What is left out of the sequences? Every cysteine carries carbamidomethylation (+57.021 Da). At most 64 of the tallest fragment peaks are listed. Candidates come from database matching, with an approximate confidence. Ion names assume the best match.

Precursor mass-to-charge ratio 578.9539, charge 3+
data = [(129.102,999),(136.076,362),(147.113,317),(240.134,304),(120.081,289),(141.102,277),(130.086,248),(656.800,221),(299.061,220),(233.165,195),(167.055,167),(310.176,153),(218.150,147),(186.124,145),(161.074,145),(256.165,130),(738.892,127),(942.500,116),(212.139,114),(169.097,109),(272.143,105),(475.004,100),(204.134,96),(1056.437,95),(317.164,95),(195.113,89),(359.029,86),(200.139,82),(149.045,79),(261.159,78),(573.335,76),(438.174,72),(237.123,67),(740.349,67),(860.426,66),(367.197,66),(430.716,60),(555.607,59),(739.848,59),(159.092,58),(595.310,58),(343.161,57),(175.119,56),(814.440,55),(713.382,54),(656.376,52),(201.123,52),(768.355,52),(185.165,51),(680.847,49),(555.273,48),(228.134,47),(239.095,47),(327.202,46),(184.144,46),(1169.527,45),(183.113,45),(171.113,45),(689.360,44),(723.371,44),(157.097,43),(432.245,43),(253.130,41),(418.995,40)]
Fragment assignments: none
Candidate peptides: none found
Precursor neutral mass: 1733.840 Da

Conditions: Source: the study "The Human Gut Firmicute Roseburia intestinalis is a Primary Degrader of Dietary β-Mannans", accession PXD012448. In terms of species, the sample is from Roseburia intestinalis L1-82. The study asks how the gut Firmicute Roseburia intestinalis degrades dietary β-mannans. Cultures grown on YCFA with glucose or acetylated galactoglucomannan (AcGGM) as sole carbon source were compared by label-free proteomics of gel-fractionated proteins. The sample: strain: L1-82; genome: PRJNA30005; medium: YCFA with 0.5% glucose; time: mid-exponential phase. The digestion used trypsin. Instrument: Q Exactive (fragmentation by HCD).